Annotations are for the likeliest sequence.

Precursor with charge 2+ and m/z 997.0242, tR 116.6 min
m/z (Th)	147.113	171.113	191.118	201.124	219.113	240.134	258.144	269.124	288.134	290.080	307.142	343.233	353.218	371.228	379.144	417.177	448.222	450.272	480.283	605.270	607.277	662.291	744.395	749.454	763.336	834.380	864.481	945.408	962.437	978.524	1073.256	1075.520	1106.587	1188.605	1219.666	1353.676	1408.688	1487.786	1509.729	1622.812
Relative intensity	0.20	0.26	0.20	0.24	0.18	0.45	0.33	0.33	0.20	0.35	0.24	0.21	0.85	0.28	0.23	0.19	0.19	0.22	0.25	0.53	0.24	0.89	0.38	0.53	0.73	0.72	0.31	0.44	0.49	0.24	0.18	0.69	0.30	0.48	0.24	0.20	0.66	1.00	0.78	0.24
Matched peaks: 147.113 y1+; 171.113 b2+; 201.124 int(SI); 240.134 b3-H2O+; 258.144 b3+; 269.124 int(GPN); 307.142 y2+; 343.233 a4+; 353.218 b4-H2O+; 371.228 b4+; 605.270 y5+; 662.291 y6+; 763.336 y7+; 834.380 y8+; 945.408 y9-NH3+; 962.437 y9+; 1075.520 y10+; 1188.605 y11+; 1408.688 y13+; 1509.729 y14+; 1622.812 y15+
Ranking:
#1 AVSILTGYLIQATGPNSC(cam)K (prob. 0.99)
Formula: C87H145N23O28S | Monoisotopic mass: 1992.0350 Da | Error: -0.6 ppm | Bonds covered: 14 of 18 | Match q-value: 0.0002 | Species: Sparus aurata | Measured neutral mass: 1992.034 Da | Order not shown by the fragments: A1-V2, G7-Y8, P15-S17

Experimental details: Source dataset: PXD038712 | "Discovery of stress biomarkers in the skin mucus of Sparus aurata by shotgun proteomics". Origin (species): Sparus aurata. The sample: material: skin mucus; treatment: hypoxia. Peptides were produced with trypsin as the protease. Instrument of acquisition: Q Exactive.